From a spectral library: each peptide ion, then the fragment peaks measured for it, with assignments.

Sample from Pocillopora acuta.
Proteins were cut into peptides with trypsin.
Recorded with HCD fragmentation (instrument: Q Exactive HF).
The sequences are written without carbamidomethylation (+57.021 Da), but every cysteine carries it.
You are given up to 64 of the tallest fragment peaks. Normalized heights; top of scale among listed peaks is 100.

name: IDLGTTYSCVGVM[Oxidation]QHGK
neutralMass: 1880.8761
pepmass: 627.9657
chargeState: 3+
mzs: [130.086, 130.106, 133.043, 136.076, 143.118, 147.113, 157.134, 159.076, 172.075, 173.128, 175.119, 183.113, 183.149, 186.123, 200.139, 201.123, 204.135, 208.870, 217.081, 226.118, 227.102, 228.134, 229.118, 244.165, 251.068, 274.187, 371.176, 402.244, 486.201, 515.331, 586.368, 598.201, 598.366, 616.293, 659.327, 671.327, 708.379, 714.435, 715.421, 742.327, 749.318, 762.374, 770.871, 772.379, 790.365, 812.931, 816.906, 820.409, 827.424, 827.908, 834.383, 871.428, 874.453, 883.909, 885.426, 910.403, 963.426, 992.466, 1031.487, 1118.500, 1126.575, 1127.554, 1143.593, 1145.586]
intensities: [10, 8, 19, 100, 8, 19, 12, 7, 15, 11, 28, 11, 9, 20, 12, 24, 8, 14, 7, 8, 8, 8, 17, 22, 8, 11, 7, 20, 11, 38, 49, 12, 7, 9, 26, 7, 11, 17, 7, 9, 8, 18, 7, 27, 29, 12, 8, 8, 16, 12, 9, 9, 12, 7, 8, 9, 8, 20, 8, 10, 11, 7, 40, 10]
annotation: ["y(1)-NH3", null, "immonium C(cam)", "immonium Y", null, "y(1)", null, null, null, null, null, null, null, "y(2)-H2O", null, "a(2)", "y(2)", null, null, null, null, null, "b(2)", null, null, null, null, null, null, null, null, null, null, "y(5)", null, null, "y(7)-CH4SO", null, null, "y(13)++", null, null, null, "y(7)", null, null, null, null, null, null, null, "y(8)", null, null, null, null, null, null, "y(9)", "y(10)", null, null, null, null]
Assignment confidence: 99%